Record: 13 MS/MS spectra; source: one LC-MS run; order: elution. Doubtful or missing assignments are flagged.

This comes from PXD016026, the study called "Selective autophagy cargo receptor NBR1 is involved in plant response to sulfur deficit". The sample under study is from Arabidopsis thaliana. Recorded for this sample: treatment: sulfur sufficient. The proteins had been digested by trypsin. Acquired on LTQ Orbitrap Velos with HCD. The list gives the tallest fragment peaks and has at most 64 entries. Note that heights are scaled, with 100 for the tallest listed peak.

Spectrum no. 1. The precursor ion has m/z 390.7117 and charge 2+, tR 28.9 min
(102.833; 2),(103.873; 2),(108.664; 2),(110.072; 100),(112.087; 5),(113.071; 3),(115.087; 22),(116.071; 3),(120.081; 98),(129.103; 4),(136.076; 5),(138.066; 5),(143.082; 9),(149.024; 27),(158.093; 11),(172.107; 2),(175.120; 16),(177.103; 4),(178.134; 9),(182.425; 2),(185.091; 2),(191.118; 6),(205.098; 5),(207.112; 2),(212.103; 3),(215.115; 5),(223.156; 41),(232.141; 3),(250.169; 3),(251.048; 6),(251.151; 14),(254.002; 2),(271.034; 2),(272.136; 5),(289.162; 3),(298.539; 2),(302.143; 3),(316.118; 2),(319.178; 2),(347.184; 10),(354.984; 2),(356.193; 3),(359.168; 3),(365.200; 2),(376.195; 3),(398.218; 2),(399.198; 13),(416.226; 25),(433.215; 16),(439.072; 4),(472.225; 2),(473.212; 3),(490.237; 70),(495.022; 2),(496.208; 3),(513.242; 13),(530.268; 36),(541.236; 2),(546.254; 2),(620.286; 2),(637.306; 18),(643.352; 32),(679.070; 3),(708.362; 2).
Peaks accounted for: 110.07 imm. H, 223.16 a2, 530.27 y5, 643.35 y6, 416.23 y4, 175.12 y1, 251.15 b2, 399.20 y4-NH3, 513.24 y5-NH3, 158.09 y1-NH3, 347.18 b3-H2O, 112.09 imm. R-NH3, 215.12 y2-NH3, 212.10 internal NP, 302.14 y3-NH3, 232.14 y2, 185.09 internal PS, 398.22 y4-H2O, 319.18 y3
Proposed sequence: HLNPSGR (confident, 99%)
Chemical formula: C32H53N13O10; Bonds covered: 6 of 6; Measured neutral mass: 779.409 Da

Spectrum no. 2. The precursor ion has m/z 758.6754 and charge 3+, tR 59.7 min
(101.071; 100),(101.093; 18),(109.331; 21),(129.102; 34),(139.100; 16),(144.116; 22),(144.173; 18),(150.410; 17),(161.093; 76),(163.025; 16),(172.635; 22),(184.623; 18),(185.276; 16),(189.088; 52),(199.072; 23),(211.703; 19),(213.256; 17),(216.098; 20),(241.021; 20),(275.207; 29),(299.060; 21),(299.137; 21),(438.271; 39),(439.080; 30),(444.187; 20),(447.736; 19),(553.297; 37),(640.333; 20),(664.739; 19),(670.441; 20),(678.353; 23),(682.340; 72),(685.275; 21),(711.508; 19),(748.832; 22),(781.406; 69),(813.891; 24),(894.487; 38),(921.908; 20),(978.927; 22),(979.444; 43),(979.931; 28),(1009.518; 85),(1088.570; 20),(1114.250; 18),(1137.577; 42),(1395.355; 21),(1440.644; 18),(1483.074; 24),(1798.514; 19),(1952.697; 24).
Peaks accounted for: 101.07 imm. Q, 1009.52 y8, 161.09 a2, 682.34 y5, 781.41 y6, 189.09 b2, 979.44 y16(2+), 1137.58 y9, 438.27 y3, 894.49 y7, 553.30 y4, 129.10 y1-H2O, 275.21 y2, 813.89 y13(2+), 748.83 y12-NH3(2+), 299.14 b3-H2O, 216.10 internal SQ
Proposed sequence: TSQN(deam)SELN(deam)NM(ox)QDLVEDYKK (possible, 60%); or TSQN(deam)SELNN(deam)M(ox)QDLVEDYKK (unlikely, 35%)
The doubt is over which residue is modified.
Species: Homo sapiens; Measured neutral mass: 2273.004 Da

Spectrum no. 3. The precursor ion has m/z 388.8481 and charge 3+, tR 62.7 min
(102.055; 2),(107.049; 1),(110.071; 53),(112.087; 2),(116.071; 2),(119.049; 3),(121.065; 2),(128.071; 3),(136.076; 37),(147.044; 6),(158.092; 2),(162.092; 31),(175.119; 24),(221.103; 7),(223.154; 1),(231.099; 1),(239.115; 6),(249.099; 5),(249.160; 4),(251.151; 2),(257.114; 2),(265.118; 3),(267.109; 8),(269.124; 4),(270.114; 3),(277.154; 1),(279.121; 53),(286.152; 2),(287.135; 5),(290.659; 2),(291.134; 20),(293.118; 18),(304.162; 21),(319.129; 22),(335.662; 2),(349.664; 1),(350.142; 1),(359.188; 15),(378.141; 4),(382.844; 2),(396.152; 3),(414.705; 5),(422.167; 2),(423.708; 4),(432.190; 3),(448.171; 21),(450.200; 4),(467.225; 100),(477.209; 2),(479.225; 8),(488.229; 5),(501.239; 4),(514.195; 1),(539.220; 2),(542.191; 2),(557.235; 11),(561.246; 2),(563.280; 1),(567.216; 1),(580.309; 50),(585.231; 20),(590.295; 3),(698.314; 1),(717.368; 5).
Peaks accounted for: 467.23 y3, 110.07 imm. H, 580.31 y4, 136.08 imm. Y, 162.09 a1, 175.12 y1, 319.13 b2, 448.17 b3, 304.16 y2, 291.13 a2, 585.23 b4, 293.12 b4(2+), 359.19 y5(2+), 557.24 a4, 479.23 y7-H2O(2+), 267.11 internal EH, 239.12 internal EH-CO, 287.14 y2-NH3, 717.37 y5, 488.23 y7(2+), 414.71 y6-H2O(2+), 249.10 internal EH-H2O, 423.71 y6(2+), 450.20 y3-NH3, 378.14 internal EEH-H2O, 249.16 internal LY-CO, 396.15 internal EEH, 286.15 y2-H2O, 158.09 y1-NH3, 102.06 imm. E, 290.66 y4(2+), 112.09 imm. R-NH3, 251.15 internal HL, 382.84 parent-H2O(3+), 698.31 b5, 567.22 b4-H2O, 223.15 internal HL-CO, 563.28 y4-NH3, 277.15 internal LY, 349.66 b5(2+)
Proposed sequence: (+26)-YEEHLYER (probable, 90%)
Bonds covered: 7 of 7; Species: Schistosoma japonicum; Measured neutral mass: 1163.522 Da

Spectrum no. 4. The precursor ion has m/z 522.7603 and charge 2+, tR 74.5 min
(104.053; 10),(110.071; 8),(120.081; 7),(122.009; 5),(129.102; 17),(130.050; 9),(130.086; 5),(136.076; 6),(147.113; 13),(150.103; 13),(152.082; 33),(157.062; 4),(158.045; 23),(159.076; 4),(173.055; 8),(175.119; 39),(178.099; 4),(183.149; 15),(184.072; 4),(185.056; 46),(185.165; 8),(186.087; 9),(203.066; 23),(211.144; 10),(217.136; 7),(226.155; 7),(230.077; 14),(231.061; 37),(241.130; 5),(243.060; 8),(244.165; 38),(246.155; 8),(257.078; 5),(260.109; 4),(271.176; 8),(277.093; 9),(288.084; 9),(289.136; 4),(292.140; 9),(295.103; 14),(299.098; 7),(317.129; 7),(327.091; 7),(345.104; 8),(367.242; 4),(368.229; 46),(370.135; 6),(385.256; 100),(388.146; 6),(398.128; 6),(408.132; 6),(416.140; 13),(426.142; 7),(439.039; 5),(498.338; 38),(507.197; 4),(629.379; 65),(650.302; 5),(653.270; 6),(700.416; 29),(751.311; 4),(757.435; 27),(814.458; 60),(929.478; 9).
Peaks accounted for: 385.26 y3, 629.38 y5, 814.46 y8, 368.23 y3-NH3, 175.12 y1, 498.34 y4, 231.06 b2, 700.42 y6, 757.44 y7, 203.07 a2, 183.15 internal IP-CO, 230.08 internal DGG, 416.14 b5, 211.14 internal IP, 104.05 imm. M, 186.09 internal GGA, 288.08 b3, 929.48 y9, 345.10 b4, 271.18 y2-NH3, 173.06 internal DG, 317.13 internal GGAM, 327.09 b4-H2O, 398.13 b5-H2O, 388.15 a5, 367.24 y3-H2O
Proposed sequence: N(deam)DGGAMIPIR (confident, 98%)
Chemical formula: C43H73N13O15S; Bonds covered: 8 of 9; Species: Arabidopsis thaliana; Measured neutral mass: 1043.506 Da

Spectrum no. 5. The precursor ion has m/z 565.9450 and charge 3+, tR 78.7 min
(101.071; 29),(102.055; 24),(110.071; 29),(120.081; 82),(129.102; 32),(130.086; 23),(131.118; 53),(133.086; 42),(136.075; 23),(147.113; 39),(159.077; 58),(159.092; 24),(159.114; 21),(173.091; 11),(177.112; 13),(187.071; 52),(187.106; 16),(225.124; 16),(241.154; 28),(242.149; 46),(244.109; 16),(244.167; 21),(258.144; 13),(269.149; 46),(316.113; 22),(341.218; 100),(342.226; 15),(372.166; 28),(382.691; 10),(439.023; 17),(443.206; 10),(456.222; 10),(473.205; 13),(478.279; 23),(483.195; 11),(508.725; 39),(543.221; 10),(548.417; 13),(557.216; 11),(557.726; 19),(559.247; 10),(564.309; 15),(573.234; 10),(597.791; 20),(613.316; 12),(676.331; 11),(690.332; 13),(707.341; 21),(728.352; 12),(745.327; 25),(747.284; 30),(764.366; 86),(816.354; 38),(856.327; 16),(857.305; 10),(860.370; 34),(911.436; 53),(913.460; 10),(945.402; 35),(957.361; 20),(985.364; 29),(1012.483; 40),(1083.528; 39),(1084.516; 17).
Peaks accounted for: 341.22 y3, 764.37 y8, 120.08 imm. F, 911.44 y9, 242.15 b2, 1012.48 y10, 147.11 y1, 1083.53 y11, 129.10 y1-H2O, 101.07 imm. Q, 110.07 imm. H, 372.17 internal QGW, 159.09 imm. W, 478.28 y4, 130.09 y1-NH3, 244.17 y2, 707.34 y7, 597.79 y12-NH3(2+), 225.12 b2-NH3, 244.11 internal GW, 690.33 y7-NH3, 613.32 b5, 173.09 internal AT, 443.21 internal GWQA, 382.69 y8(2+), 456.22 y9(2+)
Proposed sequence: LQGWQATFGGGDHPPK (confident, 99%)
Chemical formula: C77H110N22O22; Bonds covered: 10 of 15; Species: Schistosoma japonicum; Measured neutral mass: 1694.813 Da

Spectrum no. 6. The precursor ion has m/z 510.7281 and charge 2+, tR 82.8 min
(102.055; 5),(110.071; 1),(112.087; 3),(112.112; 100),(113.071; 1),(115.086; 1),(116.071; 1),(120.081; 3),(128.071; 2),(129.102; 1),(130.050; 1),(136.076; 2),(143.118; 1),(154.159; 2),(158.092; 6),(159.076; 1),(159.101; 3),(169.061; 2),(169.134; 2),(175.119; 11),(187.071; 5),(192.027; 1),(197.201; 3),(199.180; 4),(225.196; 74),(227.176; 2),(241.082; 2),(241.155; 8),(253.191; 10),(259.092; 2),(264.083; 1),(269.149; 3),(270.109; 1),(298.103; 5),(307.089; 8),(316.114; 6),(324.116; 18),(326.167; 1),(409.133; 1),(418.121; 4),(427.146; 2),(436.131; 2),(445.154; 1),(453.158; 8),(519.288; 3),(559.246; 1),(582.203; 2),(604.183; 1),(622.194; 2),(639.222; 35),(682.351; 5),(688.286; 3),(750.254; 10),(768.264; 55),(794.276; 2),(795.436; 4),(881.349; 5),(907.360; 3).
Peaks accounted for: 112.11 a1, 225.20 a2, 768.26 y6, 639.22 y5, 324.12 y2, 175.12 y1, 750.25 y6-H2O, 253.19 b2, 453.16 y3, 307.09 y2-NH3, 158.09 y1-NH3, 316.11 internal EGE, 187.07 internal EG, 881.35 y7, 102.06 imm. E, 298.10 internal EGE-H2O, 112.09 imm. R-NH3, 436.13 y3-NH3, 582.20 y4, 241.08 internal EE-H2O, 622.19 y5-NH3, 169.06 internal EG-H2O, 259.09 internal EE, 445.15 internal EGEE, 159.08 internal EG-CO
Proposed sequence: (+26)-LLEGEEC(mmts)R (probable, 90%)
Bonds covered: 7 of 7; Measured neutral mass: 1019.442 Da

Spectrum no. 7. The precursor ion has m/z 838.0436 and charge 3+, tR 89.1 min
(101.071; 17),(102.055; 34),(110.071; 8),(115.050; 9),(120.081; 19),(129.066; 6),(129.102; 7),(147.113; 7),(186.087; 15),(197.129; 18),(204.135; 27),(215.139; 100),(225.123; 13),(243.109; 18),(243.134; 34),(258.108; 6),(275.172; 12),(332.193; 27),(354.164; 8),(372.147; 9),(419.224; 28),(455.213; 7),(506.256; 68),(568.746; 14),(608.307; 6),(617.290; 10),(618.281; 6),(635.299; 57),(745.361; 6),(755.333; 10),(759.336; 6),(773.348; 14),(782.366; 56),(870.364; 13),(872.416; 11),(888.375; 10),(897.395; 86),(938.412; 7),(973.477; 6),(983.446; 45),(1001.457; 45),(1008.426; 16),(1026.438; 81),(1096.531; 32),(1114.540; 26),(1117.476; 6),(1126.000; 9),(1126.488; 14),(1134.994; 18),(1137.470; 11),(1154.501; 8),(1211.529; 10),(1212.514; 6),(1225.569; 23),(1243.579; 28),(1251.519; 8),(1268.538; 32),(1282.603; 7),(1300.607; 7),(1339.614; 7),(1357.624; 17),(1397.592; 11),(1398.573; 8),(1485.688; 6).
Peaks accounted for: 215.14 a2, 897.40 y9, 1026.44 y10, 506.26 y6, 635.30 y7, 782.37 y8, 983.45 b8-H2O, 1001.46 b8, 102.06 a1, 243.13 b2, 1096.53 b9-H2O, 1268.54 y13, 419.22 y5, 1243.58 b10, 332.19 y4, 204.14 y2, 1114.54 b9, 1225.57 b10-H2O, 120.08 imm. F, 243.11 internal GGQ, 1134.99 y21(2+), 1357.62 b12, 101.07 imm. Q, 1008.43 y10-H2O, 186.09 internal GQ, 1126.49 y21-NH3(2+), 773.35 b6, 568.75 y11-H2O(2+), 870.36 b7-H2O, 225.12 b2-H2O, 275.17 y3, 1137.47 y11-NH3, 1397.59 y14, 1211.53 y12, 888.38 b7, 617.29 y7-H2O, 755.33 b6-H2O, 1126.00 y21-H2O(2+), 115.05 internal GG, 354.16 b3-H2O, 1251.52 y13-NH3, 1154.50 y11, 110.07 imm. H, 1339.61 b12-H2O, 938.41 y18(2+), 1282.60 b11-H2O, 147.11 y1, 1300.61 b11, 129.10 y1-H2O, 455.21 b4-H2O, 1485.69 b13, 258.11 internal QE, 129.07 internal GA, 618.28 b5-H2O
Proposed sequence: EIETYHN(deam)LLEGGQEDFESSGAGK selected as M+1 (probable, 90%)
Chemical formula: C107H159N27O43; Bonds covered: 19 of 22; Species: Homo sapiens; Measured neutral mass: 2511.109 Da (M+1 peak)

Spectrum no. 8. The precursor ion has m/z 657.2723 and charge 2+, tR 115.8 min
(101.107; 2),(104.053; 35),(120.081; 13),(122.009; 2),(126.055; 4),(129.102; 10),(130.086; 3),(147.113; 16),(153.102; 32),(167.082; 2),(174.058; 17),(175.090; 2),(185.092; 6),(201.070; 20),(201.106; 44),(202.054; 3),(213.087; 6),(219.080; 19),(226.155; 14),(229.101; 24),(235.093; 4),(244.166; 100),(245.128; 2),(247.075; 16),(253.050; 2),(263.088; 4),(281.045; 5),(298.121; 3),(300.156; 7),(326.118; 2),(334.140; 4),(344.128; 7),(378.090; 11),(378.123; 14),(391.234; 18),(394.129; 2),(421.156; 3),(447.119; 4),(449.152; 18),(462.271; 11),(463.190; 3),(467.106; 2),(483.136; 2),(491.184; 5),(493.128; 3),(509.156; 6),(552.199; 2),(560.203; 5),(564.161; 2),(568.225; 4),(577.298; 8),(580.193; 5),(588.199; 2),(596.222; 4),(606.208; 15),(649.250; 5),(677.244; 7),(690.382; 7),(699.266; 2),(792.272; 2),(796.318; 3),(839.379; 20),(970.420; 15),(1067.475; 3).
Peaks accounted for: 244.17 y2, 201.11 internal PM-CO, 104.05 imm. M, 229.10 internal PM, 839.38 y7, 219.08 a2, 449.15 internal C(mmts)LDA, 391.23 y3, 147.11 y1, 247.08 b2, 606.21 internal PMC(mmts)LD, 970.42 y8, 226.16 y2-H2O, 120.08 imm. F, 462.27 y4, 129.10 y1-H2O, 577.30 y5, 677.24 internal PMC(mmts)LDA, 344.13 b3, 300.16 internal LDA, 690.38 y6, 509.16 internal MC(mmts)LD, 185.09 internal DP-CO, 213.09 internal DP, 281.05 internal MC(mmts), 491.18 internal PMC(mmts)L, 263.09 internal C(mmts)L, 334.14 internal DAF, 235.09 internal C(mmts)L-CO, 130.09 y1-NH3, 1067.48 y9, 493.13 internal DPMC(mmts), 245.13 internal FP, 326.12 b3-H2O, 253.05 internal MC(mmts)-CO, 101.11 imm. K, 394.13 internal MC(mmts)L
Proposed sequence: MDPMC(mmts)LDAFPK (confident, 99%)
Chemical formula: C56H88N12O16S4; Bonds covered: 9 of 10; Species: Schistosoma japonicum; Measured neutral mass: 1312.530 Da

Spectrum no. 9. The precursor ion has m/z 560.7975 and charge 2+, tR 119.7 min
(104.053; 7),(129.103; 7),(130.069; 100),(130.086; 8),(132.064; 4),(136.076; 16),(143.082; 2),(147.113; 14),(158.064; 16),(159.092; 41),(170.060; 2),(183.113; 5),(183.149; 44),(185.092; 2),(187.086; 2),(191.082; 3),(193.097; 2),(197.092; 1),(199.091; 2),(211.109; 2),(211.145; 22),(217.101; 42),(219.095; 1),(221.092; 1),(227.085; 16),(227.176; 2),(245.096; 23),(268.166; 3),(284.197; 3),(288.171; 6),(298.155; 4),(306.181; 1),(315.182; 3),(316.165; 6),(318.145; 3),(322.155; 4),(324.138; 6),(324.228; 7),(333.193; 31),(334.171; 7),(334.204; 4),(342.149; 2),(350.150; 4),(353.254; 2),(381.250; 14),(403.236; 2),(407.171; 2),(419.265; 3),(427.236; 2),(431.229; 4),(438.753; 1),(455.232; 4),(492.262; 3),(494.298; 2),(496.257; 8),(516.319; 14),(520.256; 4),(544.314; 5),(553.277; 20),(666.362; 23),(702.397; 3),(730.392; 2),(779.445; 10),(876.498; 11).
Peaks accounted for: 130.07 a1, 183.15 internal PI-CO, 217.10 a2, 159.09 imm. W, 333.19 y2, 666.36 y5, 245.10 b2, 211.15 internal PI, 553.28 y4, 227.09 b2-H2O, 158.06 b1, 136.08 imm. Y, 381.25 internal PILG, 147.11 y1, 876.50 y7, 779.45 y6, 496.26 y3, 130.09 y1-NH3, 129.10 y1-H2O, 324.23 internal PIL, 104.05 imm. M, 316.17 y2-NH3, 324.14 b3-H2O, 544.31 internal PILGY, 322.16 internal YW-CO, 455.23 b4, 350.15 internal YW, 520.26 internal LGYW, 284.20 internal ILG, 315.18 y2-H2O, 342.15 b3, 227.18 internal IL, 185.09 internal SP, 427.24 a4, 193.10 internal GY-CO, 407.17 internal GYW, 730.39 internal PILGYW, 438.75 y7(2+), 221.09 internal GY
Proposed sequence: (+26)-MSPILGYWK (probable, 90%)
Bonds covered: 8 of 8; Species: Schistosoma japonicum; Measured neutral mass: 1119.580 Da

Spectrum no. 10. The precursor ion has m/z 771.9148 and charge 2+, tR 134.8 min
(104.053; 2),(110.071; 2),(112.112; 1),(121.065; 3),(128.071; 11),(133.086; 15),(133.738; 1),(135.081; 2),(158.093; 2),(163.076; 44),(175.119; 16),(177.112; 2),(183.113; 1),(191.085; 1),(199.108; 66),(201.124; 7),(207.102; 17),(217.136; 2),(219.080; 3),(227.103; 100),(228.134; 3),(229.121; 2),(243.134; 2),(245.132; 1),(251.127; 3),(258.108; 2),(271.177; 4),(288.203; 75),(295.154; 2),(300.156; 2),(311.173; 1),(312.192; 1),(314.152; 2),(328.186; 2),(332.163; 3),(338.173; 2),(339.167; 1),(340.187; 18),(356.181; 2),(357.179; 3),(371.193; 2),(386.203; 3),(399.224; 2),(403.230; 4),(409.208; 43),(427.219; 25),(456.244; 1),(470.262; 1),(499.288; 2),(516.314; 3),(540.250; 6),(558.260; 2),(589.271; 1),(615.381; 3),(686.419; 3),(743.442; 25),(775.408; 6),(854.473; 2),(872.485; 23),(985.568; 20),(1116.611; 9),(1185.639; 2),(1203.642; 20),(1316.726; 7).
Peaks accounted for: 227.10 b2, 288.20 y2, 199.11 a2, 409.21 b4-H2O, 427.22 b4, 743.44 y7, 872.49 y8, 985.57 y9, 1203.64 y11, 340.19 b3, 175.12 y1, 1116.61 y10, 201.12 internal IS, 1316.73 y12, 540.25 b5-H2O, 403.23 y3, 271.18 y2-NH3, 615.38 y5, 686.42 y6, 386.20 y3-NH3, 516.31 y4, 228.13 internal GAV, 219.08 internal SM, 332.16 internal ISM, 357.18 internal EGAV, 854.47 y8-H2O, 104.05 imm. M, 371.19 internal LEGA, 314.15 internal ISM-H2O, 258.11 internal EGA, 399.22 a4, 499.29 y4-NH3, 328.19 internal VLD, 158.09 y1-NH3, 217.14 internal ML-CO, 300.16 internal LEG, 558.26 b5, 229.12 internal LD, 243.13 internal EI, 1185.64 y11-H2O, 191.09 internal SM-CO, 312.19 a3, 245.13 internal ML, 183.11 internal IS-H2O
Proposed sequence: (+26)-AEISMLEGAVLDIR (probable, 90%)
Bonds covered: 12 of 13; Species: Schistosoma japonicum; Measured neutral mass: 1541.815 Da

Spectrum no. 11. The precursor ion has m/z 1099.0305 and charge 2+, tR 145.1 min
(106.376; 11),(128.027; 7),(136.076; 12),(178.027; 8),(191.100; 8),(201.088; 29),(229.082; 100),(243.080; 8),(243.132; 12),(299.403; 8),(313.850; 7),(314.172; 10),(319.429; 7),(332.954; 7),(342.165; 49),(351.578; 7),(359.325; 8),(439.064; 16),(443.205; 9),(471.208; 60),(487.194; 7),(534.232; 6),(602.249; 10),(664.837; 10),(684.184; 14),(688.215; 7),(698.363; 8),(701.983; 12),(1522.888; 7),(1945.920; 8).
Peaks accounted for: 229.08 b2, 471.21 b4, 342.17 b3, 201.09 a2, 136.08 imm. Y, 243.13 internal LE, 602.25 b5, 314.17 a3
Proposed sequence: (+26)-SDLEMQYETLQEELMALK (possible, 40%)
Measured neutral mass: 2196.046 Da

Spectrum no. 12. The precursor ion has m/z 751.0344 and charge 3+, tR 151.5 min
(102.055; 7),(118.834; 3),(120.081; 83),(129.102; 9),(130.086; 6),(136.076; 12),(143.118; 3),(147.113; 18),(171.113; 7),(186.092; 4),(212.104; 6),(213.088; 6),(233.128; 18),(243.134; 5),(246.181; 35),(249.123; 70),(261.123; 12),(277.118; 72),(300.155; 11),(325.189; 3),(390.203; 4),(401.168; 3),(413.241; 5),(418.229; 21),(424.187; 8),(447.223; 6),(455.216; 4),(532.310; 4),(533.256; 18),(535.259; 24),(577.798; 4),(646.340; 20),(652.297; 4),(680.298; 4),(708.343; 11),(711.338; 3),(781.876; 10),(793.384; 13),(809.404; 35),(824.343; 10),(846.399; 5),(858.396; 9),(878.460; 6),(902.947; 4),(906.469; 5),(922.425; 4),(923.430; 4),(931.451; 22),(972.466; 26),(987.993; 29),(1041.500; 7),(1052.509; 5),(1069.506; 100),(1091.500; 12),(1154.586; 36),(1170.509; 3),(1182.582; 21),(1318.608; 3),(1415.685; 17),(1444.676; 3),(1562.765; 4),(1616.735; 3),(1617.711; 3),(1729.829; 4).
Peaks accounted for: nothing assigned
Proposed sequence: unidentified
Measured neutral mass: 2250.081 Da

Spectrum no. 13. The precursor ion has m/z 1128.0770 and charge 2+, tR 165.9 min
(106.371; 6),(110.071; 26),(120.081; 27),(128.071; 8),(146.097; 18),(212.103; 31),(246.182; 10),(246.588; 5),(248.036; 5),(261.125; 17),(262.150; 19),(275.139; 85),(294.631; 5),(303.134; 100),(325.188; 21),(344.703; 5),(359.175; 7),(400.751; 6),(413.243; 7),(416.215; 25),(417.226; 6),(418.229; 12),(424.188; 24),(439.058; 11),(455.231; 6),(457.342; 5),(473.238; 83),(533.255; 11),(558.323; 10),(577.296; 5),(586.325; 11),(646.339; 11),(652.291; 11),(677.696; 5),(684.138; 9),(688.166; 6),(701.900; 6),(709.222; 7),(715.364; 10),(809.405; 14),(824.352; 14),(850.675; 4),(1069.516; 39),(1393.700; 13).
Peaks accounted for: 303.13 b2, 275.14 a2, 473.24 b4, 1069.52 y9, 212.10 internal PN, 120.08 imm. F, 416.22 b3, 424.19 internal PYY, 325.19 internal PNL, 146.10 a1, 261.13 internal PY, 809.41 y7, 1393.70 y12, 418.23 y4, 533.26 y5, 646.34 y6, 586.33 b5, 715.36 b6, 246.18 y2, 455.23 b4-H2O
Proposed sequence: (+26)-FELGLEFPNLPYYIDGDVK (probable, 90%)
Bonds covered: 12 of 18; Species: Schistosoma japonicum; Measured neutral mass: 2254.139 Da